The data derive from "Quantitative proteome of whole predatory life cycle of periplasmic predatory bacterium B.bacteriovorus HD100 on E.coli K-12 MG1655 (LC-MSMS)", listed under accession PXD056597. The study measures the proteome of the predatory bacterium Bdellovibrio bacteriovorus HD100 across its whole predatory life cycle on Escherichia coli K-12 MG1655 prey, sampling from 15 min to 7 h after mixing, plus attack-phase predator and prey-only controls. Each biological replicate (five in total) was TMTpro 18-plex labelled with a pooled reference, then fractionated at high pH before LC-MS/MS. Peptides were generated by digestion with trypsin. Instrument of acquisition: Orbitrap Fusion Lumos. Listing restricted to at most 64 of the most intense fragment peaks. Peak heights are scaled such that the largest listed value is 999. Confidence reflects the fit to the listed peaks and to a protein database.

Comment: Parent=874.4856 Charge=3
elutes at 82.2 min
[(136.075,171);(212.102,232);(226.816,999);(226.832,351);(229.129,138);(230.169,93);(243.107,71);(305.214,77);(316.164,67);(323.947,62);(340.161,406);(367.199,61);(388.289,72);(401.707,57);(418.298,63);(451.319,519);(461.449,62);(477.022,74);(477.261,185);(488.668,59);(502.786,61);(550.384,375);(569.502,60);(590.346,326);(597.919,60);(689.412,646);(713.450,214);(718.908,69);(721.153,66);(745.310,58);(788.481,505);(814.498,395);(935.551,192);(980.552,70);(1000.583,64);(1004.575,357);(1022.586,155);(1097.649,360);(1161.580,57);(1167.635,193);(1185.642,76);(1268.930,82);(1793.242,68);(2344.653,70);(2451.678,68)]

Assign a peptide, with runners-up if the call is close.
[+304.2071]-GDIVVFSYPNQPSVTYVK[+304.2071] [confident, 99%]

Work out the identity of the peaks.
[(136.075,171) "Y immonium";(212.102,232) "internal-PN";(226.816,999) "none";(226.832,351) "none";(229.129,138) "none";(230.169,93) "none";(243.107,71) "internal-NQ";(305.214,77) "whole tag";(316.164,67) "none";(323.947,62) "none";(340.161,406) "internal-PNQ";(367.199,61) "none";(388.289,72) "none";(401.707,57) "none";(418.298,63) "none";(451.319,519) "y1";(461.449,62) "none";(477.022,74) "none";(477.261,185) "b2";(488.668,59) "none";(502.786,61) "none";(550.384,375) "y2";(569.502,60) "none";(590.346,326) "b3";(597.919,60) "none";(689.412,646) "b4";(713.450,214) "y3";(718.908,69) "y10(2+)";(721.153,66) "none";(745.310,58) "none";(788.481,505) "b5";(814.498,395) "y4";(935.551,192) "b6";(980.552,70) "none";(1000.583,64) "none";(1004.575,357) "b7-H2O";(1022.586,155) "b7";(1097.649,360) "y7";(1161.580,57) "none";(1167.635,193) "b8-H2O";(1185.642,76) "b8";(1268.930,82) "none";(1793.242,68) "none";(2344.653,70) "none";(2451.678,68) "none"]

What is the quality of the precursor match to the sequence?
The expected m/z is 874.4872, making the error -1.8 ppm.

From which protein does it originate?
Signal peptidase I (B9G79_14245, A0A1Z3NB38), residues 72 to 89.

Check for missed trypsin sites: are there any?
Count: 0.

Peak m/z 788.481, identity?
Ion: b5. m/z: 788.481. Corresponds to the first 5 residues (GDIVV), charge 1+.